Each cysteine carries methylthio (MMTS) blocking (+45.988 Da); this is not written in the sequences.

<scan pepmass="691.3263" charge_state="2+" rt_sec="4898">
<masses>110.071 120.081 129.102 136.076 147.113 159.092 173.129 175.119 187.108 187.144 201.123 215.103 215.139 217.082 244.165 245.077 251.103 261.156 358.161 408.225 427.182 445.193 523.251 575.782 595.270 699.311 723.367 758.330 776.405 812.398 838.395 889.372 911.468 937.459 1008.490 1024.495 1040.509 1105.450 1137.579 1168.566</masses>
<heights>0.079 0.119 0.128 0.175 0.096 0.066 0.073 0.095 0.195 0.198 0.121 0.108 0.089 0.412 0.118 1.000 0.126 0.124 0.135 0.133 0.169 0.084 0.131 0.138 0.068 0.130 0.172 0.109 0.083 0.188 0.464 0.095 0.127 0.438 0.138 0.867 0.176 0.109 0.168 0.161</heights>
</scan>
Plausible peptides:
- DEISVDSLDFNK - confident
Mods: none
Formula: C59H92N14O24
Explained intensity: 68%
Bonds covered: 9 of 11
Observed mass: 1380.638 Da
Marked peaks: b2 245.077, y9 1024.495, y7 838.395, y8 937.459, a2 217.082, internal SV 187.108, y6 723.367, b4-H2O 427.182, y10 1137.579, b3 358.161, y3 408.225, y4 523.251, y1-H2O 129.102, y2 261.156, internal IS 201.123, imm. F 120.081, internal VD 215.103, y1 147.113, b4 445.193, internal IS-CO 173.129
Looks chimeric with: DYSEMYVTCAR, 2+, precursor 692.27. Ions: y1 175.119, y5 595.270, y6 758.330, y7 889.372, y9 1105.450

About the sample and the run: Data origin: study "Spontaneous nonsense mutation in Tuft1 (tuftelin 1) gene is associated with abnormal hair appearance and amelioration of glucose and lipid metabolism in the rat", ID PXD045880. Source species: Rattus norvegicus. Sample details: strain: BXH6 recombinant inbred; material: liver; genotype: Tuft1 nonsense mutant. The digesting enzyme was trypsin. Measured on Orbitrap Exploris 480 (HCD).